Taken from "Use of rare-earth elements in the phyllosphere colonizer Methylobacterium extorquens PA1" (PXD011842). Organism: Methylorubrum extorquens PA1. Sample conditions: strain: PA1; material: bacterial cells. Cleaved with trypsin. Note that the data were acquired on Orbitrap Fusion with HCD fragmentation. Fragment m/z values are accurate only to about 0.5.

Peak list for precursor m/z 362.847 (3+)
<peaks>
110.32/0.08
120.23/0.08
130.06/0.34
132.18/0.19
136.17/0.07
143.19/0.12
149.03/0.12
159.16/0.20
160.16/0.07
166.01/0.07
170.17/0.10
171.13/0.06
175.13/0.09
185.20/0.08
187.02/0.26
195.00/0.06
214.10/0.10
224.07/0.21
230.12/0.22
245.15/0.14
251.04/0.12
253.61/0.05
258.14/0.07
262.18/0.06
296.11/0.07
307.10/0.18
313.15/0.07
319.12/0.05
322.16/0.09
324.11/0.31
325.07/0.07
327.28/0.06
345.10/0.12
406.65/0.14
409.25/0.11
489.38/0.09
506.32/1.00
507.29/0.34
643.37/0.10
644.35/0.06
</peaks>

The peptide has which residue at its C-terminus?
Arginine (R)

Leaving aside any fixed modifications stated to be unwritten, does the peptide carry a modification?
Modifications to report: none.

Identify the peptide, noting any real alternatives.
{"AWWHPFSR": "secure, 99%"}

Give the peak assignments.
120.23	imm F
159.16	imm W
175.13	y1
230.12	a2
253.61	y4²⁺
258.14	b2
262.18	y2
313.15	y5-H2O²⁺
322.16	y5²⁺
409.25	y3
506.32	y4
507.29	y4 isotope
643.37	y5
644.35	y5 isotope